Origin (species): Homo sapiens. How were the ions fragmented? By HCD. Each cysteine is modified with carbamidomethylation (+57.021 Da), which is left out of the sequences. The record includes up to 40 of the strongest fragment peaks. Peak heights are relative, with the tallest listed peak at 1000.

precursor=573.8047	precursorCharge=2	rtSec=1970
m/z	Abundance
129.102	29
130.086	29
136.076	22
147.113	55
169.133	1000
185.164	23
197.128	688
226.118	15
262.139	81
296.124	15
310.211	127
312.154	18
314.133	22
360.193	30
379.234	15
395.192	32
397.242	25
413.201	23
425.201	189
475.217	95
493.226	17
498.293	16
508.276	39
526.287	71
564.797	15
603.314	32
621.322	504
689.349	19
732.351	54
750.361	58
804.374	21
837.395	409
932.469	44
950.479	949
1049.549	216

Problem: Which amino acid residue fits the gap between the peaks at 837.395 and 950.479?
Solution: Peak-to-peak difference 113.084; matches leucine or isoleucine (L/I), residue mass 113.084.

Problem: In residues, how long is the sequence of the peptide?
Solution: Residues: 10.

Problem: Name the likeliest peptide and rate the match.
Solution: PVLSEPVYDK
Confidence: near certain
Alternatives: none found

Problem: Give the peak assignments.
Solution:
ion	m/z
y1-H2O	129.102
y1-NH3	130.086
imm. Y	136.076
y1	147.113
a2	169.133
b2	197.128
y2	262.139
internal SEP-H2O	296.124
b3	310.211
internal SEP	314.133
internal PVY	360.193
b4-H2O	379.234
b4	397.242
internal SEPV	413.201
y3	425.201
internal PVYD	475.217
a5	498.293
b5-H2O	508.276
b5	526.287
prec-H2O++	564.797
y5-H2O	603.314
y5	621.322
y6-H2O	732.351
y6	750.361
y7	837.395
y8-H2O	932.469
y8	950.479
y9	1049.549

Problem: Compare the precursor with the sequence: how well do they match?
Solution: The expected m/z is 573.8057, making the error -1.7 ppm.

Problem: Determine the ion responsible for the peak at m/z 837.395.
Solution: The peak at m/z 837.395 is assigned to y7, which represents the last 7 residues (SEPVYDK), charge 1+.

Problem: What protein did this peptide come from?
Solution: Transcription factor RelB (RELB, Q01201), residues 286 to 295.

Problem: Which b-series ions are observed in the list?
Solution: b2, b3, b4 and b5.